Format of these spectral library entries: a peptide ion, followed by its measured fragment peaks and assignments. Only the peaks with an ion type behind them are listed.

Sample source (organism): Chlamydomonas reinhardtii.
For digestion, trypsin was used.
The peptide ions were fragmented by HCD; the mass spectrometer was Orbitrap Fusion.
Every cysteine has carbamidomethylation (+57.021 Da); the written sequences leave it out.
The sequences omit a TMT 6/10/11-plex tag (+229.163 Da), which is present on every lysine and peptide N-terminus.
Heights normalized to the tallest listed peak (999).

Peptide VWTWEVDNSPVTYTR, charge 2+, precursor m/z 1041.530
```text
175.119=199 [y1]
230.171=827 [tag ion]
259.141=104 [y2-NH3]
276.165=60 [y2]
301.244=469 [a1]
329.238=857 [b1]
439.230=83 [y3]
487.324=105 [a2]
515.318=492 [b2]
523.256=62 [y4-NH3]
540.279=95 [y4]
588.369=52 [a3]
598.352=77 [b3-H2O]
616.367=414 [b3]
719.378=66 [y6-NH3]
736.403=234 [y6]
774.452=73 [a4]
802.446=224 [b4]
823.430=139 [y7]
903.492=79 [a5]
920.445=80 [y8-NH3]
931.493=496 [b5]
937.475=999 [y8]
1030.562=241 [b6]
1032.524=375 [precursor-H2O(2+)]
1052.506=269 [y9]
1145.584=442 [b7]
1151.570=382 [y10]
1259.623=153 [b8]
1280.623=351 [y11]
1346.657=248 [b9]
1466.694=448 [y12]
1567.738=305 [y13]
1753.811=144 [y14]
```
Chance of being right: 99%

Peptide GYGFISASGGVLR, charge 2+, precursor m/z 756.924
```text
120.080=78 [immonium F]
136.075=89 [immonium Y]
158.091=147 [y1-NH3]
175.119=888 [y1]
230.170=840 [tag ion]
259.198=94 [a1]
271.177=294 [y2-NH3]
287.192=365 [b1]
288.203=77 [y2]
422.259=261 [a2]
450.257=281 [b2]
501.315=76 [y5]
507.277=300 [b3]
588.348=115 [y6]
626.351=254 [a4]
654.346=657 [b4]
659.382=144 [y7]
746.415=603 [y8]
747.923=686 [precursor-H2O(2+)]
767.432=566 [b5]
836.452=104 [b6-H2O]
854.462=469 [b6]
859.502=442 [y9]
907.489=101 [b7-H2O]
925.502=260 [b7]
1006.569=222 [y10]
1012.541=209 [b8]
1051.539=70 [b9-H2O]
1063.593=716 [y11]
1069.543=154 [b9]
1126.575=999 [b10]
1197.644=205 [a11]
1225.641=583 [b11]
1226.651=720 [y12]
1338.725=536 [b12]
```
Chance of being right: 99%

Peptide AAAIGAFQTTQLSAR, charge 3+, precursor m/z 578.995
```text
101.070=30 [immonium Q]
120.081=611 [immonium F]
175.120=74 [y1]
212.102=25 [internal QT-H2O]
230.114=45 [internal QT]
230.170=48 [tag ion]
246.156=38 [y2]
276.134=100 [internal FQ]
301.207=24 [b1]
333.189=143 [y3]
372.244=67 [b2]
443.282=317 [b3]
443.740=42 [y8-H2O(2+)]
446.272=150 [y4]
528.370=29 [a4]
556.368=174 [b4]
557.303=33 [y5-NH3]
574.332=176 [y5]
613.388=748 [b5]
656.433=111 [a6]
675.379=326 [y6]
684.425=999 [b6]
758.410=27 [y7-H2O]
759.407=31 [y7-NH3]
776.427=628 [y7]
803.502=47 [a7]
831.493=225 [b7]
886.476=95 [y8-H2O]
887.465=171 [y8-NH3]
904.487=290 [y8]
959.558=53 [b8]
1033.539=30 [y9-H2O]
1034.526=23 [y9-NH3]
1051.552=54 [y9]
```
Chance of being right: 99%

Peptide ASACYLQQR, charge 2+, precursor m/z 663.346
```text
101.071=63 [immonium Q]
136.076=191 [immonium Y]
158.092=98 [y1-NH3]
175.119=506 [y1]
230.170=631 [tag ion]
273.213=230 [a1]
286.151=135 [y2-NH3]
301.208=304 [b1]
303.179=55 [y2]
388.240=171 [b2]
414.210=108 [y3-NH3]
431.230=61 [y3]
431.287=62 [a3]
459.276=130 [b3]
544.325=80 [y4]
619.308=476 [b4]
654.349=241 [precursor-H2O(2+)]
654.843=251 [precursor-NH3(2+)]
707.383=115 [y5]
754.381=262 [a5]
782.372=999 [b5]
867.426=272 [y6]
895.457=755 [b6]
938.462=198 [y7]
995.521=66 [a7]
1023.518=366 [b7]
1025.488=722 [y8]
1151.563=215 [b8]
```
Chance of being right: 99%

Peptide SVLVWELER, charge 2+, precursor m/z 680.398
```text
102.055=44 [immonium E]
112.087=42 [immonium R-NH3]
158.093=59 [y1-NH3]
159.092=162 [immonium W]
175.119=823 [y1]
215.138=36 [internal EL-CO]
230.171=403 [tag ion]
243.134=73 [internal EL]
286.155=31 [y2-H2O]
287.135=138 [y2-NH3]
289.207=71 [a1]
304.163=54 [y2]
316.130=75 [internal WE]
317.203=295 [b1]
388.276=124 [a2]
400.220=131 [y3-NH3]
416.271=308 [b2]
417.244=375 [y3]
501.361=40 [a3]
529.267=43 [y4-NH3]
529.355=566 [b3]
546.291=93 [y4]
600.430=61 [a4]
628.425=999 [b4]
671.393=282 [precursor-H2O(2+)]
715.341=71 [y5-NH3]
732.369=258 [y5]
814.504=435 [b5]
831.438=273 [y6]
915.550=69 [a6]
943.547=821 [b6]
1043.592=282 [y8]
1056.635=212 [b7]
1185.671=287 [b8]
```
Chance of being right: 99%

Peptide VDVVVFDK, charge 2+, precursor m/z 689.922
```text
120.081=135 [immonium F]
230.171=743 [tag ion]
329.238=221 [b1]
376.276=999 [y1]
444.263=585 [b2]
491.305=137 [y2]
543.335=307 [b3]
624.395=215 [b4-H2O]
638.373=274 [y3]
642.408=430 [b4]
737.441=291 [y4]
741.474=303 [b5]
836.510=253 [y5]
888.536=146 [b6]
935.579=346 [y6]
1003.567=426 [b7]
1050.603=403 [y7]
```
Chance of being right: 99%